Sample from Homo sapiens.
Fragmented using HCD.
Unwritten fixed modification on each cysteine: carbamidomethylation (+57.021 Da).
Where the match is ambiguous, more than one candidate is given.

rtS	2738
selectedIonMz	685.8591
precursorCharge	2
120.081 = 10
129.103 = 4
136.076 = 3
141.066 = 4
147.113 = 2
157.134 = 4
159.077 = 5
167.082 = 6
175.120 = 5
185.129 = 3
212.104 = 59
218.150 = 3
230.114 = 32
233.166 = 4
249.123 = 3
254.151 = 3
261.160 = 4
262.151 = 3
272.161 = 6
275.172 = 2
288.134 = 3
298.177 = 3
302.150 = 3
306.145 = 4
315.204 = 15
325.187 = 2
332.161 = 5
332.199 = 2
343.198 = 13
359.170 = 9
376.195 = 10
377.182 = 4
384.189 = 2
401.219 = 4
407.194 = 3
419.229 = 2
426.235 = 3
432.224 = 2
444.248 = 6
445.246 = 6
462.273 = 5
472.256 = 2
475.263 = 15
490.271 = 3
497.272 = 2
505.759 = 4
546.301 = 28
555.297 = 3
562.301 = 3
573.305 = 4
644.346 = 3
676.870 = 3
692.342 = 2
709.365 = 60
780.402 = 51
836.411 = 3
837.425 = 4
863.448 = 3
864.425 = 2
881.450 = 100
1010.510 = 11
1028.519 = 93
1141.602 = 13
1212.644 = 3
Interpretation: ASALFTAYAVNSR - firm, 99%
Calculated mass: 1369.6990 Da | Intensity explained: 90% | Protein: ADP-ribosylhydrolase ARH1 (ADPRH, P54922) | Taxon: Homo sapiens | Measured neutral mass: 1369.704 Da | Order not fixed by the main ion series: A1-S2
Explained peaks: Imm-F 120.08 | Imm-Y 136.08 | b2-H2O 141.07 | AL-CO internal 157.13 | b2 159.08 | y1 175.12 | AL internal 185.13 | b3-H2O 212.10 | b3 230.11 | LF-CO internal 233.17 | FT internal 249.12 | SAL-H2O internal 254.15 | LF internal 261.16 | y2 262.15 | SAL internal 272.16 | AYA internal 306.15 | a4 315.20 | b4-H2O 325.19 | ALF internal 332.20 | b4 343.20 | y3-NH3 359.17 | y3 376.20 | TAYA internal 407.19 | SALF internal 419.23 | y8-H2O²⁺ 432.22 | a5 462.27 | b5-H2O 472.26 | y4 475.26 | b5 490.27 | y9-H2O²⁺ 505.76 | y5 546.30 | y10-H2O²⁺ 562.30 | b6-H2O 573.31 | b7-H2O 644.35 | y6-NH3 692.34 | y6 709.37 | y7 780.40 | y8-H2O 863.45 | y8-NH3 864.43 | y8 881.45 | y9-H2O 1010.51 | y9 1028.52 | y10 1141.60 | y11 1212.64